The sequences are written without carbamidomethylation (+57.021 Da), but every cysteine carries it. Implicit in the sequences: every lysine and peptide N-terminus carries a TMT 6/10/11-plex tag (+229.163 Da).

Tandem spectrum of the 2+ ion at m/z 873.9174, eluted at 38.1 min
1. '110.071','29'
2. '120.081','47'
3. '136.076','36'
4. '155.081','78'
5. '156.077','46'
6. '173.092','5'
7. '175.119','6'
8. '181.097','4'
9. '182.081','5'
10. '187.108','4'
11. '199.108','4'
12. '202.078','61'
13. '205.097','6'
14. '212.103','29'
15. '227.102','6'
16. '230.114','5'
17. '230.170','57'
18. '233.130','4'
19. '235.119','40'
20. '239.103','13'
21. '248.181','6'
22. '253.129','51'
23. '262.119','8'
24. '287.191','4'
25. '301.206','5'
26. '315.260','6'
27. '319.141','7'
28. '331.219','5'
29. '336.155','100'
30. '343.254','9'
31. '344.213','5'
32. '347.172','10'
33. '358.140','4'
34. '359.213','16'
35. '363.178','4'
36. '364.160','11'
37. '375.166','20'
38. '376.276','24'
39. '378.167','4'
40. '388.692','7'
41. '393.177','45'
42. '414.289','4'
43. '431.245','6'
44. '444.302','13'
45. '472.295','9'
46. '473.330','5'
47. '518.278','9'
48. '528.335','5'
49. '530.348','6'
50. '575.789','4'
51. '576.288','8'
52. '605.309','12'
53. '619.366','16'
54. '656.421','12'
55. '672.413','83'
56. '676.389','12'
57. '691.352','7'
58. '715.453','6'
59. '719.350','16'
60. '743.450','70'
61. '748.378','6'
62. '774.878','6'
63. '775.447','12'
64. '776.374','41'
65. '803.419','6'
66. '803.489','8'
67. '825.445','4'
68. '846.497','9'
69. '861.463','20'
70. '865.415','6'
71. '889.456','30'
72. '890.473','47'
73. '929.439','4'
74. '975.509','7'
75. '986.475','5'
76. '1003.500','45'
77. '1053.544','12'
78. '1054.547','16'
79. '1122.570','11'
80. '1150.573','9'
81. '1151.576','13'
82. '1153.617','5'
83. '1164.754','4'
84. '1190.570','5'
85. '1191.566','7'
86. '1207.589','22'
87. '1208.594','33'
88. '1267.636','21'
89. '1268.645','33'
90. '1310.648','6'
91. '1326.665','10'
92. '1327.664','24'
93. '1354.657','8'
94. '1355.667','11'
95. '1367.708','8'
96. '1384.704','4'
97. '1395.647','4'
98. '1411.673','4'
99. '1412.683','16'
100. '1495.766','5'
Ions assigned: 182.081 is y(1); 239.103 is y(2); 336.155 is y(3); 393.177 is y(4); 287.191 is b(1); 344.213 is b(2); 431.245 is b(3); 518.278 is b(4); 605.309 is b(5); 719.350 is b(6); 776.374 is b(7); 889.456 is b(8); 1003.500 is b(9); 1150.573 is b(10); 1207.589 is b(11); 1354.657 is b(12); 1411.673 is b(13); 375.166 is y(4)-H2O; 986.475 is b(9)-NH3; 1190.570 is b(11)-NH3; 691.352 is a(6); 748.378 is a(7); 861.463 is a(8); 975.509 is a(9); 1122.570 is a(10); 1326.665 is a(12); 212.103 is int(GPG); 262.119 is int(GFG); 319.141 is int(NFG); 120.081 is imm(F); 136.076 is imm(Y); 230.170 is tag ion; 1151.576 is b(10) M+1; 1355.667 is b(12) M+1
Interpretation: GGSSSNGLNFGFGPGY (prob. 99%)
Modified residues: only the fixed ones
Theoretical neutral mass: 1745.8212 Da
Explained intensity: 40%

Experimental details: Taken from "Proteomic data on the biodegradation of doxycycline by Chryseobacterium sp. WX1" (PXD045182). The sample under study is from Chryseobacterium sp. P567. Conditions of this sample: strain: WX1; material: cells; time: 24 h; medium: doxycycline degradation medium. Protease used: trypsin. The peptide ions were fragmented by HCD; the mass spectrometer was Orbitrap Exploris 480.